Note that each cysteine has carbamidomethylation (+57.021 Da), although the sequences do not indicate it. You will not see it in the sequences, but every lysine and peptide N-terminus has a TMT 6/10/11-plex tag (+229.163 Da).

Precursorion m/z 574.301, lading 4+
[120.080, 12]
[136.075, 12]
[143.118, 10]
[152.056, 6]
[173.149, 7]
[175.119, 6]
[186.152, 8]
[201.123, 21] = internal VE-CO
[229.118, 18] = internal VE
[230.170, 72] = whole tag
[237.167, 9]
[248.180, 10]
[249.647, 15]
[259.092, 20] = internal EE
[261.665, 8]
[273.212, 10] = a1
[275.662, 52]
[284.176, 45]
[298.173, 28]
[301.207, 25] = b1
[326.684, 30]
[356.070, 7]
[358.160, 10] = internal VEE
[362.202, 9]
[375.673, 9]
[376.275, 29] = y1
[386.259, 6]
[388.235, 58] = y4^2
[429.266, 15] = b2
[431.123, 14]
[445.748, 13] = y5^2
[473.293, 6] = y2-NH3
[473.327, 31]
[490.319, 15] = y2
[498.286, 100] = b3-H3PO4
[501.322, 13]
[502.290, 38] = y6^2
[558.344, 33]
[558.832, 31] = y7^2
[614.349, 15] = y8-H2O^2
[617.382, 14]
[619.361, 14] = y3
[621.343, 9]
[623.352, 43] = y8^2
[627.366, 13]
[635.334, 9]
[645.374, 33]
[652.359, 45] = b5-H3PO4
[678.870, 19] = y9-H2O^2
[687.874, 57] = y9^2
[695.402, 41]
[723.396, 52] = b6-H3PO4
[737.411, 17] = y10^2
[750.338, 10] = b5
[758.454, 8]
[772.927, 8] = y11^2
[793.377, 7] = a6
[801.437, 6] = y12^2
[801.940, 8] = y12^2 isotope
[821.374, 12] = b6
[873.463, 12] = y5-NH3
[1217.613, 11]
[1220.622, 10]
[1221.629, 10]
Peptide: AQS[Phospho]PGAVEEILDRENK (0.99)
PTMs: phosphorylation on S3
Chemical formula: C89[13C]8H163N24[15N]2O35P
Calculated mass: 2293.1721 Da
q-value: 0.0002

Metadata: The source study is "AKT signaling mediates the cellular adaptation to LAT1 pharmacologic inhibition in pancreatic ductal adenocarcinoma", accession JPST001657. Taxonomy: Homo sapiens. The proteins underwent trypsin digestion. Acquired on Q Exactive.